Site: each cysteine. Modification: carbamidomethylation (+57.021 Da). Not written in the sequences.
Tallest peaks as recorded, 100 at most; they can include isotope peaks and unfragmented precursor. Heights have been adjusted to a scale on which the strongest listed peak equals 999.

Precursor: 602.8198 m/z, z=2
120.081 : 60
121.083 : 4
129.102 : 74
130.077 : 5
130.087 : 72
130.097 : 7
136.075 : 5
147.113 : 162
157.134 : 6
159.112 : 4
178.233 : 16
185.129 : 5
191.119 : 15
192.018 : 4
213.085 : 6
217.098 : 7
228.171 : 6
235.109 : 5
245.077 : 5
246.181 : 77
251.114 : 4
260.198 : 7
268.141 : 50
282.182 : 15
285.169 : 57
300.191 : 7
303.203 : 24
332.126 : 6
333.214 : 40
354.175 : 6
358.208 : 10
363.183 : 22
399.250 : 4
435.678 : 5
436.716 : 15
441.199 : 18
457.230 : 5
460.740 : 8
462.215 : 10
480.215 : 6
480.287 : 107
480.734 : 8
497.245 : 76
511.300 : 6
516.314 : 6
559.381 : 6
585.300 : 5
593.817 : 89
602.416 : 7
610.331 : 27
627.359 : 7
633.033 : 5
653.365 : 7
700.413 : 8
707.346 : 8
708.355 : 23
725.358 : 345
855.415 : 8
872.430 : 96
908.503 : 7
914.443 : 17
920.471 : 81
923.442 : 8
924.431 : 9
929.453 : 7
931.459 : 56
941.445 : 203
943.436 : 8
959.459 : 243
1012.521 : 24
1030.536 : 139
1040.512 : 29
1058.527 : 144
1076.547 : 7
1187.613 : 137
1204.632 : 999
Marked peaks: 1204.632 [p+], 725.358 [b6+], 959.459 [b8+], 941.445 [b8-H2O+], 147.113 [y1+], 1058.527 [b9+], 1030.536 [a9+], 480.287 [y4+], 872.430 [b7+], 593.817 [p-H2O++], 920.471 [y8+], 246.181 [y2+], 497.245 [b4+], 129.102 [y1-H2O+], 130.087 [y1-NH3+], 120.081 [imm F], 285.169 [b2+], 931.459 [a8+], 268.141 [b2-NH3+], 333.214 [y3+], 1040.512 [b9-H2O+], 610.331 [b5+], 363.183 [b6++], 441.199 [internal PDID], 436.716 [b7++], 460.740 [y8++], 707.346 [b6-H2O+], 217.098 [internal FS-H2O], 228.171 [y2-H2O+], 213.085 [internal PD], 480.215 [b4-NH3+], 354.175 [b6-H2O++], 235.109 [internal FS], 121.083 [imm F 13C]
Possible sequences:
1) QRPDIDFSVK [99%]
Molecular formula: C53H85N15O17
Monoisotopic mass: 1203.6248 Da
Error: +0.2 ppm
Matched intensity: 87%
Backbone bonds with an ion: 7 of 9
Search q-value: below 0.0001
Neutral mass: 1203.625 Da
Order not fixed by the main ion series: Q1-R2, P3-D4

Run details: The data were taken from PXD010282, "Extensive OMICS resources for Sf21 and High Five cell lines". Organisms in this study: Spodoptera frugiperda and Trichoplusia ni. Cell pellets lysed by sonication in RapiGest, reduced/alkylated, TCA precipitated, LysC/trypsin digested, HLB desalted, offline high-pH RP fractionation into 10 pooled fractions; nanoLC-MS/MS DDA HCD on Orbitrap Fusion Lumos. The sample: strain: High Five; material: cells; extract: tryptic peptides, high pH reversed-phase prefractionated; method: MaxQuant Andromeda peak list, HCD FTMS. Proteolytic enzyme: trypsin. Charge deconvolution was applied to those fragments whose charge was readable.